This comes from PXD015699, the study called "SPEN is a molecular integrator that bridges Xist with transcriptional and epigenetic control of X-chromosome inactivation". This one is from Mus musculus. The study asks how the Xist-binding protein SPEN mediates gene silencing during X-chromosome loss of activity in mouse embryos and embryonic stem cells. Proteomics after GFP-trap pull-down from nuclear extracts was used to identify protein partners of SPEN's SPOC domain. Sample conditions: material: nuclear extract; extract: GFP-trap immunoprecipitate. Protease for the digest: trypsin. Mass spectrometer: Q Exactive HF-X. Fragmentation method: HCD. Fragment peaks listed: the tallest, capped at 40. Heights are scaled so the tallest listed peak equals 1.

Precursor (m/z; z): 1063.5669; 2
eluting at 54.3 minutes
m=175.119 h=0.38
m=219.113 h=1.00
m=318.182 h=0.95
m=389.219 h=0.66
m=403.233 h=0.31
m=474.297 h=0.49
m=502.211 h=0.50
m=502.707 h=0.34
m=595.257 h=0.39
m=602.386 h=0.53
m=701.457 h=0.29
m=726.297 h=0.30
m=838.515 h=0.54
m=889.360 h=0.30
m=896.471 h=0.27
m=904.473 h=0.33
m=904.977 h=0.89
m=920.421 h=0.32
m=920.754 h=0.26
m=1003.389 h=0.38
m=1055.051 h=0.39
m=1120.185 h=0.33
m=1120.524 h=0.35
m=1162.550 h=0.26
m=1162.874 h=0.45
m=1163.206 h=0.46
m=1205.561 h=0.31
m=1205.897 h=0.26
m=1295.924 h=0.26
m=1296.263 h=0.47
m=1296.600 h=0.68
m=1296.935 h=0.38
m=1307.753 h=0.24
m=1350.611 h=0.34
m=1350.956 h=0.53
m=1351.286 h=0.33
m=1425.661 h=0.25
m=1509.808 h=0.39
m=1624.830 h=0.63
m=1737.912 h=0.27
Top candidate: FAVALDSDQNNIHVKDIVK, probability 99%
Theoretical neutral mass: 2125.1168 Da
Bonds covered: 10 of 18
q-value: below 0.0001
From protein: Transcription elongation factor SPT5 (Supt5h, O55201)
Precursor neutral mass: 2125.119 Da
Order taken from the database: F1-A2, S7-D8, Q9-I12, D16-K19
Marked peaks: {"y4": 474.297, "y5": 602.386, "y6": 701.457, "y7": 838.515, "y11": 1307.753, "y13": 1509.808, "y14": 1624.830, "y15": 1737.912, "y16^2": 904.977, "b2": 219.113, "b3": 318.182, "b4": 389.219, "y16-NH3^2": 896.471, "precursor-NH3^2": 1055.051}